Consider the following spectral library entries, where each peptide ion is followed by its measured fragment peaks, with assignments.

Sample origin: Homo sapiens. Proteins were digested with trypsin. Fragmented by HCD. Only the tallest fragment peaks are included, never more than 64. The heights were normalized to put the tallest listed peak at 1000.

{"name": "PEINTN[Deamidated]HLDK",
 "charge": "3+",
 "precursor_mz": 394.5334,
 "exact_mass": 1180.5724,
 "m_z": [102.056,110.072,120.082,129.066,129.103,130.087,136.076,147.113,150.989,156.077,182.058,183.114,185.165,187.108,197.129,199.109,201.124,204.135,215.140,225.099,227.103,230.114,233.166,237.124,246.182,248.160,251.151,253.094,253.119,256.645,258.146,262.140,279.146,282.620,296.617,314.156,340.187,353.161,363.187,366.179,375.222,388.529,403.683,404.188,412.700,454.230,455.168,458.711,467.711,475.288,510.259,512.282,532.260,559.382,573.338,574.341,575.337,592.231,627.307,710.350,728.361,824.390,825.385,842.400],
 "I": [187,854,396,116,1000,628,427,750,364,96,89,117,329,79,203,446,96,99,300,124,537,90,87,99,87,49,161,97,127,130,85,349,73,332,165,51,104,55,90,77,219,137,94,108,51,52,50,85,103,140,153,194,55,48,119,311,85,176,107,50,108,49,98,93],
 "annotation": ["imm(E)","imm(H)","","","y1-H2O","y1-NH3","","y1","","","","","","","","a2","","","","int N[Deamidated]H-CO","b2","","","","","","int HL","int N[Deamidated]H","","y4^2","","y2","","","","y5^2","b3","","","int N[Deamidated]HL","y3","parent-H2O^3","","b7^2","y7-H2O^2","b4","","","","","","y4","","","","","","","y5","y6-H2O","y6","y7-H2O","y7-NH3","y7"]}
Confidence: 99%

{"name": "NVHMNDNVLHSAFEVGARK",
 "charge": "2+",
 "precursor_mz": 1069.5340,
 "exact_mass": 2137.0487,
 "m_z": [110.072,186.124,193.109,219.124,237.134,269.106,316.140,333.167,334.154,351.179,365.143,402.247,431.276,482.217,498.178,530.340,531.355,596.263,659.388,678.358,694.261,711.290,749.392,806.456,824.375,825.340,836.423,877.484,895.448,898.927,907.376,924.401,954.479,954.964,955.469,962.977,964.521,973.483,996.968,1005.490,1005.988,1018.009,1020.465,1037.483,1053.008,1061.021,1083.578,1084.552,1086.563,1101.581,1175.546,1214.673,1299.673,1313.750,1410.759,1427.770,1528.746,1542.801,1543.802,1656.833,1659.802,1787.887,1862.494,2031.453],
 "I": [870,84,249,379,67,307,357,1000,228,925,72,268,344,238,328,534,69,73,173,87,101,549,79,104,77,110,310,385,67,81,216,359,95,91,195,352,874,368,203,102,267,108,222,235,110,489,109,87,311,963,80,647,109,113,92,394,84,78,84,267,93,185,80,76],
 "annotation": ["imm(H)","a2","","","int VH","int HM","","b3-H2O","b3-NH3","b3","","","y4","b4","int HMND","y5","","b5","y6","","b6-NH3","b6","","y7","","b7","","y8","","","b8-NH3","b8","y17-NH3^2","","","y17^2","y9","","","","","","b9-NH3","b9","","parent-NH3^2","y10-H2O","y10-NH3","","y10","","y11","","y12","y13-NH3","y13","","y14","y14 13C","y15","","y16","",""]}
Confidence: 99%

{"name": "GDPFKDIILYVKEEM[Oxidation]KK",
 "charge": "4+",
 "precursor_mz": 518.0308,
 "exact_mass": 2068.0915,
 "m_z": [101.071,120.081,127.050,127.075,129.102,130.086,133.086,136.076,145.061,147.113,149.045,167.055,173.056,177.113,199.180,217.133,221.085,223.063,225.043,227.175,228.170,229.118,235.144,239.095,245.128,249.159,276.170,277.154,281.051,287.173,299.061,341.017,342.203,343.715,344.976,357.213,359.028,373.231,404.713,415.036,422.245,454.249,470.234,483.280,488.249,503.780,535.781,560.323,573.339,592.323,598.319,601.332,616.330,660.297,662.317,680.328,714.421,744.424,773.385,808.423,843.492,907.491,1006.551,1070.561],
 "I": [61,125,402,78,513,77,126,314,90,102,246,175,110,35,73,143,53,40,38,38,36,44,124,65,65,163,45,105,314,100,1000,42,44,118,250,39,144,42,59,193,55,69,51,38,100,64,96,48,48,112,58,111,79,60,66,114,59,120,107,140,84,67,37,36],
 "annotation": ["","imm(F)","","","y1-H2O","y1-NH3","","imm(Y)","a2","y1","","","b2","","","","","","","","","","","","","","","","","","","","int DII","","","int KDI","","","y6^2","","y3","y7^2","","","int DPFK","y8-CH4SO^2","y8^2","y9-CH4SO^2","","y9^2","","int PFKDI","y5-CH4SO","b6","y5-H2O","y5","int PFKDII","y6-CH4SO","b7","y6","y7-CH4SO","y7","y16^2","y8"]}
Confidence: 99%

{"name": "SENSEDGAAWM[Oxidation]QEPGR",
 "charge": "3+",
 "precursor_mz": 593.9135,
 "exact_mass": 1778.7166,
 "m_z": [126.055,130.065,154.050,159.091,171.077,175.087,175.119,189.087,202.082,217.082,221.083,232.140,239.096,240.096,244.093,253.096,285.009,299.061,300.061,312.166,313.114,329.193,331.125,355.069,355.120,357.068,373.079,415.036,418.156,418.996,440.225,442.155,451.203,458.235,460.210,479.743,529.190,557.183,568.286,569.268,574.204,586.294,662.233,669.330,682.307,702.225,717.334,719.240,733.330,755.250,772.260,773.252,790.263,790.391,826.287,843.305,844.302,855.414,861.301,901.397,919.407,958.478,990.449,1233.528],
 "I": [45,91,64,240,59,95,108,283,61,267,51,43,170,53,68,43,245,183,45,72,57,791,71,1000,38,107,47,41,37,58,58,40,186,341,75,103,46,46,76,152,43,696,42,116,37,38,361,40,224,49,75,87,56,36,47,52,61,66,71,116,192,69,102,39],
 "annotation": ["","","","imm(W)","","","y1","a2","int NS","b2","","y2","","","int EN","","","","","y3-NH3","b3-H2O","y3","b3","","","","","","b4","","y4-H2O","","y7-H2O^2","y4","y7^2","","b5-H2O","","y5-H2O","y5-NH3","","y5","","y6-CH4SO","","b7-NH3","","b7","y6","","","b8-NH3","","","","b9-H2O","b9-NH3","y7-CH4SO","","y7-H2O","y7","","y8","y11"]}
Confidence: 99%